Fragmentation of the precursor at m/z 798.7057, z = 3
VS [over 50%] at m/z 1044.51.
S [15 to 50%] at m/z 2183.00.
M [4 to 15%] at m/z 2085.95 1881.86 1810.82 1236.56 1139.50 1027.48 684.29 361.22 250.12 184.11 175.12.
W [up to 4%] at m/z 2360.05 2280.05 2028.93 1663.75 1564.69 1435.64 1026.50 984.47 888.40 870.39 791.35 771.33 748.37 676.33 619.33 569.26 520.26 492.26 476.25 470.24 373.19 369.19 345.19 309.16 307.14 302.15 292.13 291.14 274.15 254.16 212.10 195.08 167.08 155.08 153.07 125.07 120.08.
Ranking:
1. NPPGFAFVEFEDPRDAEDSVR (99%)
Modifications: none
Theoretical neutral mass: 2393.0924 Da
Precursor mass error: +1.2 ppm
Matched intensity: 86%
Cleavages seen: 15 of 20
Residues whose order the peaks leave open: F10-D12, P13-R14, A16-E17, S19-V20
Labelled peaks: y(9) at 1044.51 | y(19) at 2183.00 | a(2) at 184.11 | y(3) at 361.22 | y(9)-NH3 at 1027.48 | y(16) at 1881.86 | y(1) at 175.12 | internal-PRDAED at 684.29 | y(15) at 1810.82 | y(18) at 2085.95 | internal-PGF at 302.15 | b(2) at 212.10 | y(6) at 676.33 | internal-PG at 155.08 | y(14) at 1663.75 | internal-PGFA at 373.19 | imm F at 120.08 | internal-PGFAF at 520.26 | y(20) at 2280.05 | y(12) at 1435.64 | y(4) at 476.25 | y(7) at 791.35 | y(17) at 2028.93 | y(13) at 1564.69 | internal-PGFAFV at 619.33 | b(3)-H2O at 291.14 | y(9)-H2O at 1026.50 | b(3)-NH3 at 292.13 | b(2)-NH3 at 195.08 | internal-PRDAE at 569.26 | b(3) at 309.16 | internal-PR at 254.16 | internal-DPR at 369.19

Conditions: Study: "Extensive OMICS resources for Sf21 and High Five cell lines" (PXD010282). Species in the dataset: Spodoptera frugiperda and Trichoplusia ni. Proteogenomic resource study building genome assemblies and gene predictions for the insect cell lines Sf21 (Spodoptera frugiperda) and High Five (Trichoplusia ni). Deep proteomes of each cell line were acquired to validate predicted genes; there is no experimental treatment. The sample: strain: Sf21; material: cells; extract: tryptic peptides, high pH reversed-phase prefractionated; method: MaxQuant Andromeda peak list, HCD FTMS. Digested with trypsin. Fragment m/z values are singly charged equivalents where a charge could be assigned, and as recorded otherwise.